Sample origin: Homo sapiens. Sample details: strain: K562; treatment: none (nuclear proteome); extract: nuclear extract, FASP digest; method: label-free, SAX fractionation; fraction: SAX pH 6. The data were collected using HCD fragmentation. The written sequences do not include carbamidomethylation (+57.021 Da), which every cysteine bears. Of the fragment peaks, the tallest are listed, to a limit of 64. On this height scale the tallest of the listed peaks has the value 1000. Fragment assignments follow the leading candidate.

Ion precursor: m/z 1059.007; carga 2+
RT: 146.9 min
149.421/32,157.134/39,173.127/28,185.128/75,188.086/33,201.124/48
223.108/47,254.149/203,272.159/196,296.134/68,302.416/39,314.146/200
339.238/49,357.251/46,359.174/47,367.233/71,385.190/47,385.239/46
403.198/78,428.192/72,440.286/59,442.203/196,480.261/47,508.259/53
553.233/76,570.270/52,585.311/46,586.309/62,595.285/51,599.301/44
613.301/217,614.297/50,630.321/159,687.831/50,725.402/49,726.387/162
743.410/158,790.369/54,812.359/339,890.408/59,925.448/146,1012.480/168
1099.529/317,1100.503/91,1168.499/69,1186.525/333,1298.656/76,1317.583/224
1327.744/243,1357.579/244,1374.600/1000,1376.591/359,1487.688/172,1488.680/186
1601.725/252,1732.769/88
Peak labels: 1374.60 y14; 812.36 y8; 1186.53 y12; 1601.73 y16; 1357.58 y14-NH3; 1317.58 y13; 613.30 b6-NH3; 254.15 b3-H2O; 314.15 y3; 442.20 y5; 272.16 b3; 1488.68 y15 isotope; 1487.69 y15; 1012.48 y10; 726.39 b7-NH3; 630.32 b6; 743.41 b7; 925.45 y9; 1732.77 y17; 403.20 internal ASLM; 553.23 y6-NH3; 185.13 b2; 367.23 b4-H2O; 296.13 y3-H2O; 570.27 y6; 725.40 b7-H2O; 201.12 internal SL; 359.17 internal LMN; 385.24 b4; 357.25 a4; 157.13 a2; 173.13 internal SL-CO
Assignment: LASLMNLGMSSSLNQQGAHSA 99%
Calculated mass: 2116.0041 Da | Bonds covered: 14 of 20 | Taxon: Homo sapiens | Precursor neutral mass: 2115.999 Da | Residues the ladder does not order: L1-A2, N14-Q15, G17-A18, H19-A21